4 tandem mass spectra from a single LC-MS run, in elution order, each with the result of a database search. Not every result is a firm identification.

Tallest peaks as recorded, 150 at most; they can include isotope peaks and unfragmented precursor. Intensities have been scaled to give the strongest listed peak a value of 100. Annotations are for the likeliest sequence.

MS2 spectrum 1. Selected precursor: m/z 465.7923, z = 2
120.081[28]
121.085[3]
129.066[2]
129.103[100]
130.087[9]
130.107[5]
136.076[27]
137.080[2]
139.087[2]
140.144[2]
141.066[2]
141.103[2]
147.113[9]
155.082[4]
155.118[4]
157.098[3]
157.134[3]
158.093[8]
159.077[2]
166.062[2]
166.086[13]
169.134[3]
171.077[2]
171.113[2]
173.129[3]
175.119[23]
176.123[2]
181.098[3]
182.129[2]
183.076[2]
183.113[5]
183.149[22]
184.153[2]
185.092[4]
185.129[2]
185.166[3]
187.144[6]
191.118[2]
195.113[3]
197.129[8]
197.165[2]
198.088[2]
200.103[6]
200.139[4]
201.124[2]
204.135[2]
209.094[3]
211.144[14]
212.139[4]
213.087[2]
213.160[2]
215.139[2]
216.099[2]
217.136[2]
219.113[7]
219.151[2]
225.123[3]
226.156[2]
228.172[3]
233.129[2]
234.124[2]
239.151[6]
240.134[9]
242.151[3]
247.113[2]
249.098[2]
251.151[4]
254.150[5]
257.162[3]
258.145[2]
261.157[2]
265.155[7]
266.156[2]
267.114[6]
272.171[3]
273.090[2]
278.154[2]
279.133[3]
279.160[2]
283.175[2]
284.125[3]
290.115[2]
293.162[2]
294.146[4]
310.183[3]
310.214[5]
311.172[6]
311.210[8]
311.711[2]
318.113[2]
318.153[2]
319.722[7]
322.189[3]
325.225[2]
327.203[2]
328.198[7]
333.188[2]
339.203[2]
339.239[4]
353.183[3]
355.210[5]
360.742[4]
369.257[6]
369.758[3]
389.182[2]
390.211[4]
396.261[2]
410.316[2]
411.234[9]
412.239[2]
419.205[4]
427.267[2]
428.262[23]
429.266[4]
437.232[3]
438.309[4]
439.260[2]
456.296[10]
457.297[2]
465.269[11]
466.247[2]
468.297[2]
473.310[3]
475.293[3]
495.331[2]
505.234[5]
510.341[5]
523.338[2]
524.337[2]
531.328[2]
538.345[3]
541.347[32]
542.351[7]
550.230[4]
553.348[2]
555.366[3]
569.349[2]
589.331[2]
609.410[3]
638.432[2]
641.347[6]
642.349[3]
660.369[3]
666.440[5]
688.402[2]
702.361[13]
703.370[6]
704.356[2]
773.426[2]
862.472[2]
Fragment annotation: 166.09 [y1] | 265.16 [y2] | 475.29 [y4] | 200.14 [b2] | 328.20 [b3] | 456.30 [b4] | 553.35 [b5] | 666.44 [b6] | 182.13 [b2-H2O] | 183.11 [b2-NH3] | 310.18 [b3-H2O] | 311.17 [b3-NH3] | 439.26 [b4-NH3] | 638.43 [a6] | 120.08 [immonium F] | 121.09 [immonium F M+1] | 266.16 [y2 M+1] | 457.30 [b4 M+1]
Putative peptide: KAQKPIVF
Assignment confidence: 0.50

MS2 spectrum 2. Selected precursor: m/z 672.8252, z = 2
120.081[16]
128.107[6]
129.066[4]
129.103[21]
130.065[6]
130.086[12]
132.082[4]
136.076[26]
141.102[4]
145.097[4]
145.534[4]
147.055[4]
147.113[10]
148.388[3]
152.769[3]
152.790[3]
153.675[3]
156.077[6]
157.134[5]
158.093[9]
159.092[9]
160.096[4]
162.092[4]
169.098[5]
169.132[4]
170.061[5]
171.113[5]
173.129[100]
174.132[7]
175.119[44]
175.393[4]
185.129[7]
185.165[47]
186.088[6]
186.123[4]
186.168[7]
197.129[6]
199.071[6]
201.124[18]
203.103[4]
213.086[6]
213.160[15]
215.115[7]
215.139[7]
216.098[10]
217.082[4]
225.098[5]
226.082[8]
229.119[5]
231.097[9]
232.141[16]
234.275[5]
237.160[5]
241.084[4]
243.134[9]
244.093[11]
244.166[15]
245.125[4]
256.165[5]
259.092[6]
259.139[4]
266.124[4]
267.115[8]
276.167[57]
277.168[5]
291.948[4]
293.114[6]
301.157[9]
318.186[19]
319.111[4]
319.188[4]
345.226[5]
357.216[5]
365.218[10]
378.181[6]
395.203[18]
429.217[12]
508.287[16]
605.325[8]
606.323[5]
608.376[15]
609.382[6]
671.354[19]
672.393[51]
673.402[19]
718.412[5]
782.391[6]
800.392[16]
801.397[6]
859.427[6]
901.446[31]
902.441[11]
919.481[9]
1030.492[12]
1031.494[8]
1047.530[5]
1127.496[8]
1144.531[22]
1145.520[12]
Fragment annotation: 175.12 [y1] | 232.14 [y2] | 395.20 [y3] | 508.29 [y4] | 800.39 [y6] | 901.45 [y7] | 1030.49 [y8] | 1144.53 [y9] | 201.12 [b2] | 158.09 [y1-NH3] | 215.12 [y2-NH3] | 378.18 [y3-NH3] | 782.39 [y6-H2O] | 1127.50 [y9-NH3] | 173.13 [a2] | 136.08 [immonium Y] | 174.13 [a2 M+1] | 801.40 [y6 M+1] | 1031.49 [y8 M+1]
Putative peptide: SINETEYLYGR
Assignment confidence: 0.99
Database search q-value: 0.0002
Species: Proteus mirabilis
Termini: one end was not made by the enzyme

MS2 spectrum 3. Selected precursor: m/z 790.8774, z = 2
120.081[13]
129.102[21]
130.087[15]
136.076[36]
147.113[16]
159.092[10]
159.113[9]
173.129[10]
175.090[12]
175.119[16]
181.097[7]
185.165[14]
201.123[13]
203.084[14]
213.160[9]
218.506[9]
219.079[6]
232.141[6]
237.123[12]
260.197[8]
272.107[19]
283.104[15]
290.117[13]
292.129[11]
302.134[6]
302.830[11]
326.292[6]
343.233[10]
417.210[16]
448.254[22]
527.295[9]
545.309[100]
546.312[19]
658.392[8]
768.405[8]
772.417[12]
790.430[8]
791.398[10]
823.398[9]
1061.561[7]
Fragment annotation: 147.11 [y1] | 448.25 [y4] | 545.31 [y5] | 658.39 [y6] | 203.08 [b2] | 290.12 [b3] | 129.10 [y1-H2O] | 130.09 [y1-NH3] | 272.11 [b3-H2O] | 175.09 [a2] | 302.13 [internal VSN(deam)] | 120.08 [immonium F] | 546.31 [y5 M+1]
Putative peptide: MASVSN(deam)GM(ox)QLPPGFK
Assignment confidence: 0.80

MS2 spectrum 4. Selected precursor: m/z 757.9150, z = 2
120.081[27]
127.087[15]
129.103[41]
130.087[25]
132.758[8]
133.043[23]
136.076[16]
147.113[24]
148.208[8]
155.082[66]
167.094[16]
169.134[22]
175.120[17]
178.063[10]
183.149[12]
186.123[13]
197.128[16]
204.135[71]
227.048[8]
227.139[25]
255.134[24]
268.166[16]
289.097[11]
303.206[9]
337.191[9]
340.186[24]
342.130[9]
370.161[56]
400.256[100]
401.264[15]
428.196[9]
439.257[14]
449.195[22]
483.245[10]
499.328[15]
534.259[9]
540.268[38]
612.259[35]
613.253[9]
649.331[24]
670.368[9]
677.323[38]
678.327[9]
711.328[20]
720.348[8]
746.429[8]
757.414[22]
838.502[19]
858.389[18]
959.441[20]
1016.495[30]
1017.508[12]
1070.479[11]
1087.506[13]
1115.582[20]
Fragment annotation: 147.11 [y1] | 204.14 [y2] | 303.21 [y3] | 400.26 [y4] | 499.33 [y5] | 838.50 [y8] | 255.13 [b2] | 370.16 [b3] | 483.25 [b4] | 540.27 [b5] | 677.32 [b6] | 1016.50 [b9] | 1115.58 [b10] | 129.10 [y1-H2O] | 130.09 [y1-NH3] | 186.12 [y2-H2O] | 227.14 [a2] | 649.33 [a6] | 169.13 [internal VP-CO] | 197.13 [internal VP] | 340.19 [internal PIE] | 439.26 [internal PIEV] | 678.33 [b6 M+1]
Putative peptide: (+26)-VEDLGHPIEVPVGK
Assignment confidence: 0.90
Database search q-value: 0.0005
Species: Proteus mirabilis

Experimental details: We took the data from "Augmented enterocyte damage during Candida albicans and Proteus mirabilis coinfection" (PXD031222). Species in the dataset: Candida albicans and Proteus mirabilis HI4320. Sample conditions: strain: HI4320; medium: KBM cell culture medium; treatment: none (unconditioned medium); time: 5 h. Cleavage enzyme: trypsin. The mass spectrometer was Q Exactive HF.